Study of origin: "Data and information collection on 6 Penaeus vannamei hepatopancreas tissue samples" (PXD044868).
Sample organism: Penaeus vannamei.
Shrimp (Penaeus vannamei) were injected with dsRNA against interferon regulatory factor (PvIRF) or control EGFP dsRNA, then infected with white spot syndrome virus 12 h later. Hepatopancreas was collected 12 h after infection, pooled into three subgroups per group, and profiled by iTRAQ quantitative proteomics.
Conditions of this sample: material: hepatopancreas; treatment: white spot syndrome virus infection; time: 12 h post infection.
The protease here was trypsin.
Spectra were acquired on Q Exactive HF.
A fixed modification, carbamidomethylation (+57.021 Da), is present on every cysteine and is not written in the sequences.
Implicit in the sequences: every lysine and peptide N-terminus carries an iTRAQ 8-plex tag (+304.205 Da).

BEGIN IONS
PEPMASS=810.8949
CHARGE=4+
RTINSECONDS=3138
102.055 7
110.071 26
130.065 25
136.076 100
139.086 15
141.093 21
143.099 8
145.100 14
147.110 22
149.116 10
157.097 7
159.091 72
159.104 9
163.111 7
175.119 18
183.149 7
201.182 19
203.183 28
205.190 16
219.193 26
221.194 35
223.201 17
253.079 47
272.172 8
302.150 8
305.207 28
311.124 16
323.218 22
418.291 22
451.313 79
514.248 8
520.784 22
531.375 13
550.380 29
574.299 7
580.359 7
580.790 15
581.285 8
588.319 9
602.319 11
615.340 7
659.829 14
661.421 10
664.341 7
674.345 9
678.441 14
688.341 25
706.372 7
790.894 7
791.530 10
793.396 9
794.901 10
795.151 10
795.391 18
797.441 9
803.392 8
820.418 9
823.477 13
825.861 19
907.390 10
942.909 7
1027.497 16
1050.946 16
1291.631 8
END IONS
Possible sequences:
- THYGGPWGMN(+0.98)EDYATDYWLQVK - fairly high
Mods: deamidation on N10
Molecular formula: C135[13C]14H210N34[15N]2O43S
Calculated mass: 3239.5484 Da
Mass error: +0.7 ppm
Explained intensity: 38%
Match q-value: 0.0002
Protein match: lysozyme (C7M84_005192, Q20AT0)
Residues: 106-127
Measured neutral mass: 3239.550 Da
Peak labels: 451.31 is y1; 550.38 is y2; 678.44 is y3; 791.53 is y4; 706.37 is b3; 820.42 is b5; 580.79 is b8++; 1291.63 is b9; 825.86 is b12++; 907.39 is b13++; 942.91 is b14++; 1050.95 is b16++; 661.42 is y3-NH3; 102.06 is imm E; 110.07 is imm H; 136.08 is imm Y; 159.09 is imm W